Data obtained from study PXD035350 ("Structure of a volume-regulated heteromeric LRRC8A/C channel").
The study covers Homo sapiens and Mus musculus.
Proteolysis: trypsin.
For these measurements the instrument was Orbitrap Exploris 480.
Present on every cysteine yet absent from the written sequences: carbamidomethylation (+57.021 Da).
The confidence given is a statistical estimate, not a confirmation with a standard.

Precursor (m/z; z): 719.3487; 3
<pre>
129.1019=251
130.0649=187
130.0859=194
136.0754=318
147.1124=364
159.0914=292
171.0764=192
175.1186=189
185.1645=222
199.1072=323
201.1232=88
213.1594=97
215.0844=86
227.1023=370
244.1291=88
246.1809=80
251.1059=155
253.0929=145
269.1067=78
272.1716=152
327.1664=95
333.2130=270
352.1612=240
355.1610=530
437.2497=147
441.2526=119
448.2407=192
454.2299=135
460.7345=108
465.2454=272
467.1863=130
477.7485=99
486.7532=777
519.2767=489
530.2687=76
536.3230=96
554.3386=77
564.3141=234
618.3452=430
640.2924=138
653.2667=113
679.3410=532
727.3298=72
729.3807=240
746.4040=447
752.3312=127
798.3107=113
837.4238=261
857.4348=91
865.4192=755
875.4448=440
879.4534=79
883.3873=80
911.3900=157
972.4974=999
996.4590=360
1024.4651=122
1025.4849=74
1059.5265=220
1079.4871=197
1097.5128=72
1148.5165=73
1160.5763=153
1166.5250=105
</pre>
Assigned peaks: {"y1": 147.1124, "y2": 246.1809, "y3": 333.2130, "y4": 448.2407, "y5": 519.2767, "y6": 618.3452, "y7": 746.4040, "y8": 875.4448, "y9": 972.4974, "y9²⁺": 486.7532, "y10": 1059.5265, "y10²⁺": 530.2687, "y11": 1160.5763, "b2": 213.1594, "b4": 465.2454, "b5": 564.3141, "b6": 679.3410, "b7": 865.4192, "b8": 996.4590, "b9": 1097.5128, "y1-H2O": 129.1019, "y1-NH3": 130.0859, "y7-NH3": 729.3807, "y8-H2O": 857.4348, "y9-H2O²⁺": 477.7485, "b9-H2O": 1079.4871, "b10-H2O": 1166.5250, "a2": 185.1645, "a4": 437.2497, "a7": 837.4238, "PE-CO internal": 199.1072, "PE internal": 227.1023, "DH internal": 253.0929, "VDH internal": 352.1612, "PEQ internal": 355.1610, "PEQV internal": 454.2299, "DHVD internal": 467.1863, "PEQVAD internal": 640.2924, "imm(W)": 159.0914}
Best match: IVDHVDWMTSPEQVADSVK (99%)
Mods: none
Formula: C94H146N24O32S
Explained intensity: 79%
Cleavages seen: 16 of 18
Order not shown by the fragments: I1-V2, D3-H4